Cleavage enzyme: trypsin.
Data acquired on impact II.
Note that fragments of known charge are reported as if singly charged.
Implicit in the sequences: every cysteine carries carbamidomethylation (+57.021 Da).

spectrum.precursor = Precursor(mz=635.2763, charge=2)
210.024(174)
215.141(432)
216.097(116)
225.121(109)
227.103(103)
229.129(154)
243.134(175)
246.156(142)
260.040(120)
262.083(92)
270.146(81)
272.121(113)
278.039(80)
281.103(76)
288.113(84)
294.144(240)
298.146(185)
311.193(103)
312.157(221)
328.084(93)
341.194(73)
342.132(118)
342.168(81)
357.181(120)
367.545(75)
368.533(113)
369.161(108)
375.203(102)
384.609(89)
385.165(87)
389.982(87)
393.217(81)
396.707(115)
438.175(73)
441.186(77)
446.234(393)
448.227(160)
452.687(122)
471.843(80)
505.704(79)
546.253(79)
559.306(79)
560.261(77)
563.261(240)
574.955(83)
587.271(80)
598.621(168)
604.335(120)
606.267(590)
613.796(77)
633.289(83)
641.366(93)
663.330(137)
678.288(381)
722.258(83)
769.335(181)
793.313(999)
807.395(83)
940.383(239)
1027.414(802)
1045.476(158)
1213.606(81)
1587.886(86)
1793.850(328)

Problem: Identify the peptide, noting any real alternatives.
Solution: ELSFDDDCIR (prob. 0.99)

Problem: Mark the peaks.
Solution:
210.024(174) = ?
215.141(432) = a2
216.097(116) = ?
225.121(109) = b2-H2O
227.103(103) = ?
229.129(154) = ?
243.134(175) = b2
246.156(142) = ?
260.040(120) = ?
262.083(92) = ?
270.146(81) = ?
272.121(113) = ?
278.039(80) = ?
281.103(76) = ?
288.113(84) = ?
294.144(240) = ?
298.146(185) = ?
311.193(103) = ?
312.157(221) = b3-H2O
328.084(93) = ?
341.194(73) = ?
342.132(118) = ?
342.168(81) = ?
357.181(120) = ?
367.545(75) = ?
368.533(113) = ?
369.161(108) = ?
375.203(102) = ?
384.609(89) = ?
385.165(87) = ?
389.982(87) = ?
393.217(81) = ?
396.707(115) = ?
438.175(73) = ?
441.186(77) = ?
446.234(393) = ?
448.227(160) = ?
452.687(122) = ?
471.843(80) = ?
505.704(79) = ?
546.253(79) = ?
559.306(79) = ?
560.261(77) = ?
563.261(240) = y4
574.955(83) = ?
587.271(80) = ?
598.621(168) = ?
604.335(120) = ?
606.267(590) = ?
613.796(77) = ?
633.289(83) = ?
641.366(93) = ?
663.330(137) = ?
678.288(381) = y5
722.258(83) = ?
769.335(181) = ?
793.313(999) = y6
807.395(83) = ?
940.383(239) = y7
1027.414(802) = y8
1045.476(158) = ?
1213.606(81) = ?
1587.886(86) = ?
1793.850(328) = ?

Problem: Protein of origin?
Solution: RNA-binding protein RMD9, mitochondrial (RMD9, P53140), residues 223 to 232.

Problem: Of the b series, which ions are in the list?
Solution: b2.

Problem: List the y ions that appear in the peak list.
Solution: y4, y5, y6, y7 and y8.

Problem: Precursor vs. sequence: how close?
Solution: The calculated m/z comes out at 635.2744, for an error of +2.9 ppm.